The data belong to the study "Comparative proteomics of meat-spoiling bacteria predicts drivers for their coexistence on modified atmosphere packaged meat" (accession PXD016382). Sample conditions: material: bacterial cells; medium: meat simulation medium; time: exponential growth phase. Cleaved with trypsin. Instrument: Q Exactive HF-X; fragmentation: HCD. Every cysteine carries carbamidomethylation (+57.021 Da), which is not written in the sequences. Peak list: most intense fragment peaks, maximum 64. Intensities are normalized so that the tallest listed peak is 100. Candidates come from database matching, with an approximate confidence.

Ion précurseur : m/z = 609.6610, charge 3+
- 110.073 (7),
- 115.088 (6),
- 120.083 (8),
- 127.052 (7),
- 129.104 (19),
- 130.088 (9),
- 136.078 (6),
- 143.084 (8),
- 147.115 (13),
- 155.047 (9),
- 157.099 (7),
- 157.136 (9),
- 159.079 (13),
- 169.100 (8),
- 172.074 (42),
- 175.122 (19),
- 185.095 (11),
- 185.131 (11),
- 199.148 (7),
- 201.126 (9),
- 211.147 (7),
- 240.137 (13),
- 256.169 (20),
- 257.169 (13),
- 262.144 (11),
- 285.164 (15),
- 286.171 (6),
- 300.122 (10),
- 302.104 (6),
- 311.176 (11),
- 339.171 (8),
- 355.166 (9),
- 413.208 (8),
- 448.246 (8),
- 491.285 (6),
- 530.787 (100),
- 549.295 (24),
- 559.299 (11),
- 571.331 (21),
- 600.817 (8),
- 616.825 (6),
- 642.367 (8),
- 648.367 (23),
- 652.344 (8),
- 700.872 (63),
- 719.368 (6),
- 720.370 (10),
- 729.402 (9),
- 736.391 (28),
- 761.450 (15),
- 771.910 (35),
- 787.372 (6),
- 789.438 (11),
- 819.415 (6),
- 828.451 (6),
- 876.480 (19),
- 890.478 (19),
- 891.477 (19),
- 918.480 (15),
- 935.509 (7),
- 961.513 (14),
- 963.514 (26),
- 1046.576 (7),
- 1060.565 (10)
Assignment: GNIAAPAGEKEFAPIADR (prob. 99%)
Cleavages seen: 12 of 17
Observed mass: 1825.961 Da
Fragment ions:
- 110.073 (7) (unassigned),
- 115.088 (6) (unassigned),
- 120.083 (8) (immonium F),
- 127.052 (7) (unassigned),
- 129.104 (19) (unassigned),
- 130.088 (9) (unassigned),
- 136.078 (6) (unassigned),
- 143.084 (8) (unassigned),
- 147.115 (13) (unassigned),
- 155.047 (9) (b(2)-NH3),
- 157.099 (7) (unassigned),
- 157.136 (9) (unassigned),
- 159.079 (13) (unassigned),
- 169.100 (8) (unassigned),
- 172.074 (42) (b(2)),
- 175.122 (19) (y(1)),
- 185.095 (11) (unassigned),
- 185.131 (11) (unassigned),
- 199.148 (7) (unassigned),
- 201.126 (9) (unassigned),
- 211.147 (7) (unassigned),
- 240.137 (13) (internal AAP),
- 256.169 (20) (internal IAA),
- 257.169 (13) (unassigned),
- 262.144 (11) (unassigned),
- 285.164 (15) (b(3)),
- 286.171 (6) (y(5)(2+)),
- 300.122 (10) (unassigned),
- 302.104 (6) (unassigned),
- 311.176 (11) (internal AAPA),
- 339.171 (8) (b(4)-NH3),
- 355.166 (9) (internal PAGE),
- 413.208 (8) (unassigned),
- 448.246 (8) (unassigned),
- 491.285 (6) (unassigned),
- 530.787 (100) (unassigned),
- 549.295 (24) (unassigned),
- 559.299 (11) (unassigned),
- 571.331 (21) (y(5)),
- 600.817 (8) (unassigned),
- 616.825 (6) (y(11)(2+)),
- 642.367 (8) (y(6)),
- 648.367 (23) (unassigned),
- 652.344 (8) (b(8)),
- 700.872 (63) (y(13)(2+)),
- 719.368 (6) (unassigned),
- 720.370 (10) (unassigned),
- 729.402 (9) (unassigned),
- 736.391 (28) (y(14)(2+)),
- 761.450 (15) (unassigned),
- 771.910 (35) (y(15)(2+)),
- 787.372 (6) (unassigned),
- 789.438 (11) (y(7)),
- 819.415 (6) (unassigned),
- 828.451 (6) (y(16)(2+)),
- 876.480 (19) (y(17)-H2O(2+)),
- 890.478 (19) (unassigned),
- 891.477 (19) (b(10)-H2O),
- 918.480 (15) (y(8)),
- 935.509 (7) (unassigned),
- 961.513 (14) (unassigned),
- 963.514 (26) (unassigned),
- 1046.576 (7) (y(9)),
- 1060.565 (10) (unassigned)